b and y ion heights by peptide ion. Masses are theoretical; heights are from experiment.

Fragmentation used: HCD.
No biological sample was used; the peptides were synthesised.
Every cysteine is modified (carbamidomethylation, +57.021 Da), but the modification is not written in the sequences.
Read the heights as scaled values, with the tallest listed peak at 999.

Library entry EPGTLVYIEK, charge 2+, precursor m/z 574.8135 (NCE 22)
147.11=120 (y1)
227.10=10 (b2)
276.16=200 (y2)
382.73=40 (y6^2)
389.24=160 (y3)
433.26=20 (y7^2)
461.77=130 (y8^2)
510.29=100 (y9^2)
552.30=839 (y4)
651.37=999 (y5)
764.46=490 (y6)
865.50=20 (y7)
922.52=160 (y8)

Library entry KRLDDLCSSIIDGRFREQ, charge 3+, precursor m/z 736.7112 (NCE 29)
147.08=80 (y1)
396.71=210 (y6^2)
454.22=10 (y7^2)
513.31=30 (b4)
594.81=20 (b10^2)
628.34=50 (b5)
651.35=20 (b11^2)
737.37=999 (b13^2)
790.90=100 (y13^2)
792.41=10 (y6)
848.41=40 (y14^2)
962.47=40 (y16^2)
1416.72=30 (b12)

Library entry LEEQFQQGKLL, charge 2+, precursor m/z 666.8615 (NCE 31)
132.10=80 (y1)
243.13=999 (b2)
245.19=340 (y2)
372.18=220 (b3)
373.28=110 (y3)
430.30=340 (y4)
500.24=170 (b4)
558.36=230 (y5)
647.30=110 (b5)
686.42=100 (y6)
775.36=100 (b6)
833.49=320 (y7)
903.42=100 (b7)
961.55=140 (y8)
1088.54=110 (b9)
1090.59=360 (y9)
1201.62=80 (b10)
1219.63=120 (y10)

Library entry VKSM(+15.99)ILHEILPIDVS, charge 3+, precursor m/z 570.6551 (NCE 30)
106.05=271 (y1)
205.12=203 (y2)
228.17=85 (b2)
413.24=34 (b7^2)
477.76=288 (b8^2)
534.30=508 (b9^2)
575.32=34 (b5)
590.84=999 (b10^2)
639.37=305 (b11^2)
688.41=34 (b6)
695.91=102 (b12^2)
753.42=660 (b13^2)
825.47=51 (b7)
954.51=102 (b8)
1067.59=186 (b9)
1180.68=576 (b10)